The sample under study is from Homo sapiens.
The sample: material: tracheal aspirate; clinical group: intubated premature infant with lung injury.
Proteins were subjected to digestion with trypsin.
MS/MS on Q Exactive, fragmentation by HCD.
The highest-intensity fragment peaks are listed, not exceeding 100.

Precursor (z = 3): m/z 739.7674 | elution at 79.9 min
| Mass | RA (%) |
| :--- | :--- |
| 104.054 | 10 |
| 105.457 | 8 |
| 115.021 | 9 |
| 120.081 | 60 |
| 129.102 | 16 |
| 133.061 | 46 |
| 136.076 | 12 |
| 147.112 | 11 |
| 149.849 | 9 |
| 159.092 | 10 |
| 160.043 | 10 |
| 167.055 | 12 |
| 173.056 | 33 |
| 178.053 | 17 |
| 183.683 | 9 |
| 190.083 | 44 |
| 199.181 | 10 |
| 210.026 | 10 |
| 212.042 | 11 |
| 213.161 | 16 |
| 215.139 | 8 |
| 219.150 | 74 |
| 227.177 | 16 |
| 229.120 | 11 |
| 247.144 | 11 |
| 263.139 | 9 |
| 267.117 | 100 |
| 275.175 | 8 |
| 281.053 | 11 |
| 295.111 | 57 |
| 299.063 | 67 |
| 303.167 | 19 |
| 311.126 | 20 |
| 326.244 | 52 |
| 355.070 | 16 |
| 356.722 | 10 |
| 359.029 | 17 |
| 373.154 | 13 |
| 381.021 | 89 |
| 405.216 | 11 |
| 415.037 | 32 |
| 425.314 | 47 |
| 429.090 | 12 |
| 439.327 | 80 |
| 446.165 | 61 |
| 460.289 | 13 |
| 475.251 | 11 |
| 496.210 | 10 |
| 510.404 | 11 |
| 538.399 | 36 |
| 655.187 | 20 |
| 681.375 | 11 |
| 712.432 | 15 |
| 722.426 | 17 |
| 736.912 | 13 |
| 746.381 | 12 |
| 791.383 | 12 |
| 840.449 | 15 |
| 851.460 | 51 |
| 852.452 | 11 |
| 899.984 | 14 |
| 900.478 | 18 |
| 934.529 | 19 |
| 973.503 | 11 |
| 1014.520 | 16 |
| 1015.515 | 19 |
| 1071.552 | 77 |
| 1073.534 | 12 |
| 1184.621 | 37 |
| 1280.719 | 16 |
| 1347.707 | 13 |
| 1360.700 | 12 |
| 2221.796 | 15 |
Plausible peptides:
* LIVLVPPSKPTVNIPSSATIGN, fairly confident
Modified residues: none | Elemental formula: C101H173N25O30 | Precursor error: +1.1 ppm | Backbone bonds with an ion: 10 of 21 | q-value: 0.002 | Source protein: Junctional adhesion molecule A (F11R, Q9Y624) | Residues: 126-147 | Species: Homo sapiens | Peptide ends: one end was not made by the enzyme | Residues the ladder does not order: P6-V12, N13-I14, P15-S17, A18-T19
Peak labels: 133.06 -> y1, 173.06 -> y2-NH3, 190.08 -> y2, 199.18 -> a2, 227.18 -> b2, 303.17 -> y3, 326.24 -> b3, 425.31 -> int(IVLV), 439.33 -> b4, 475.25 -> y5, 510.40 -> a5, 538.40 -> b5, 746.38 -> y8, 840.45 -> y17++, 973.50 -> y10